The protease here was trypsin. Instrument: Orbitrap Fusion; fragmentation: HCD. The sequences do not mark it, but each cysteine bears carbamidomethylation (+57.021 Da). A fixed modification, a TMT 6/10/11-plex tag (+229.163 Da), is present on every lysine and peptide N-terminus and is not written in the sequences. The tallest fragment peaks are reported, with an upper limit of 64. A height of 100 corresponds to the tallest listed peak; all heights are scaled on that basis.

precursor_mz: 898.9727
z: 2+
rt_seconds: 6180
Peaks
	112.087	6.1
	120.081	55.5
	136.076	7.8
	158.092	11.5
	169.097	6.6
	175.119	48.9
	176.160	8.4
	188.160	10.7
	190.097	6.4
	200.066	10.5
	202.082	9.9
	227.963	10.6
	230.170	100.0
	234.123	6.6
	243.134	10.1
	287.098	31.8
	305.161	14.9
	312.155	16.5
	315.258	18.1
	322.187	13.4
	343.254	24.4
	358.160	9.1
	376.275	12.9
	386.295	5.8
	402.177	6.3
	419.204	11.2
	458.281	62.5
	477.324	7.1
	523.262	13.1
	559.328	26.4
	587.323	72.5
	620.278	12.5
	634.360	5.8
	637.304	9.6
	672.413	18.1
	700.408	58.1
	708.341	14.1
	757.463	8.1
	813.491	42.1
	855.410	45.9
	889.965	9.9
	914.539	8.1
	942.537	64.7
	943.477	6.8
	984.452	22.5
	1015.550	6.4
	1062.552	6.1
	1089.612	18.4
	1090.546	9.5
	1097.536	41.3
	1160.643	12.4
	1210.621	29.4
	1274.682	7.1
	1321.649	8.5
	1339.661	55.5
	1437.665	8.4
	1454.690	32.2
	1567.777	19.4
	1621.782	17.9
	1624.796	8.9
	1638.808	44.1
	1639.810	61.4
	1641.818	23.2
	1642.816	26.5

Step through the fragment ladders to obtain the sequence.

The precursor ion at m/z 898.9727 carries charge 2+, so its neutral mass is 1795.931 Da.

y ladder from the C-terminus, baseline water + proton = 19.018:
y1 175.119: +156.101 = R
y2 322.187: +147.068 = F
y4 523.262: +201.075 = a gap (could be N + S, in either order)
y5 637.304: +114.042 = N
y6 708.341: +71.037 = A
y7 855.410: +147.069 = F
y8 984.452: +129.042 = E
y9 1097.536: +113.084 = L/I
y10 1210.621: +113.085 = L/I
y11 1339.661: +129.040 = E
y12 1454.690: +115.029 = D
What remains between the final y ion and the whole peptide (MH+)? 342.25 = L/I with the terminal +229.16

For the b series, read from the N-terminus and start from a proton (1.007):
b1 343.254: +342.247 = L/I with the terminal +229.16
b2 458.281: +115.027 = D
b3 587.323: +129.042 = E
b4 700.408: +113.085 = L/I
b5 813.491: +113.083 = L/I
b6 942.537: +129.046 = E
b8 1160.643: +218.106 = a gap (could be A + F, in either order)
b9 1274.682: +114.039 = N

From these steps alone: LDELLEFAN[gap 201.075]FR. L = Leu or Ile.

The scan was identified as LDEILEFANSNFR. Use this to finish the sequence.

Gap 201.075 -> SN (201.075)
Whole peptide: calculated 1795.931 Da, measured 1795.931.

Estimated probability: 99%
Peak labels:
  112.087 immonium R-NH3
  120.081 immonium F
  158.092 y1-NH3
  175.119 y1
  202.082 internal NS
  230.170 cleaved tag
  243.134 internal EI
  305.161 y2-NH3
  315.258 a1
  322.187 y2
  343.254 b1
  358.160 internal DEI
  419.204 y3-NH3
  458.281 b2
  523.262 y4
  559.328 a3
  587.323 b3
  620.278 y5-NH3
  637.304 y5
  672.413 a4
  700.408 b4
  708.341 y6
  813.491 b5
  855.410 y7
  889.965 precursor-H2O^2
  914.539 a6
  942.537 b6
  984.452 y8
  1097.536 y9
  1160.643 b8
  1210.621 y10
  1274.682 b9
  1321.649 y11-H2O
  1339.661 y11
  1437.665 y12-NH3
  1454.690 y12